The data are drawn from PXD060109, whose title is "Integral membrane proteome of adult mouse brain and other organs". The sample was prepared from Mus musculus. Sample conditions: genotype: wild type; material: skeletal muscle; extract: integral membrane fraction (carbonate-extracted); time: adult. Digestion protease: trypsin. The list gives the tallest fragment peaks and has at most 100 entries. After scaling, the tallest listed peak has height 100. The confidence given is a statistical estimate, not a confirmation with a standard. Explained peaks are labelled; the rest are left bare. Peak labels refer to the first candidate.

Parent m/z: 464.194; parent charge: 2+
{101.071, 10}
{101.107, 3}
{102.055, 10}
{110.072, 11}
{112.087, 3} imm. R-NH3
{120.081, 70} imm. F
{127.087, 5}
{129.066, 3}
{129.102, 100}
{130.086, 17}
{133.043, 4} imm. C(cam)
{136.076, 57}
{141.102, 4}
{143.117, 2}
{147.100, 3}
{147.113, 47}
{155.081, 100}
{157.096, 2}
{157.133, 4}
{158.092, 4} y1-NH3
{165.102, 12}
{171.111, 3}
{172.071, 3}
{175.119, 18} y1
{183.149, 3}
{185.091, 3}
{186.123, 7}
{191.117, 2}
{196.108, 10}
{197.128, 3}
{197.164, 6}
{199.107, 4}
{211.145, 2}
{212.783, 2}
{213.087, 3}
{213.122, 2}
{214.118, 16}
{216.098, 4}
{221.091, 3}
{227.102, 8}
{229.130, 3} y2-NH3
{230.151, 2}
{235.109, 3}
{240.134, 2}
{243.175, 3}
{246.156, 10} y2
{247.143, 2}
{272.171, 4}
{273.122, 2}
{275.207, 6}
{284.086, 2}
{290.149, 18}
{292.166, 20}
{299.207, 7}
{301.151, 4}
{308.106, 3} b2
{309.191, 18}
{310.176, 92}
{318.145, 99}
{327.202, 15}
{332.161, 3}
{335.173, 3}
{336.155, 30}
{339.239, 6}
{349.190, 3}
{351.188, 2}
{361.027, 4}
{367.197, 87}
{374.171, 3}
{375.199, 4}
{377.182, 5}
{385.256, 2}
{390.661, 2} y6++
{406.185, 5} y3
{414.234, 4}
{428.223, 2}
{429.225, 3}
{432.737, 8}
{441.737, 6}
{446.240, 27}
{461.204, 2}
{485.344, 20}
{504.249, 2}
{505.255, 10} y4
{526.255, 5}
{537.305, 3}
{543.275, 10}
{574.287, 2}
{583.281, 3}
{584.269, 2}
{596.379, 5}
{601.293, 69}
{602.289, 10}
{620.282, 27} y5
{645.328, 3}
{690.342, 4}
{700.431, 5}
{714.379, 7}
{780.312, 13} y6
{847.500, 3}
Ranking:
1. FC[+57.0215]DVC[+57.0215]AR [90%]
Calculated mass: 926.3739 Da
Backbone bonds with an ion: 6 of 6
Protein match: SH3 and cysteine-rich domain-containing protein 3 (Stac3, Q8BZ71)
Position in protein: 101-107
Species: Mus musculus
Measured neutral mass: 926.373 Da
Stretches of unproven order: none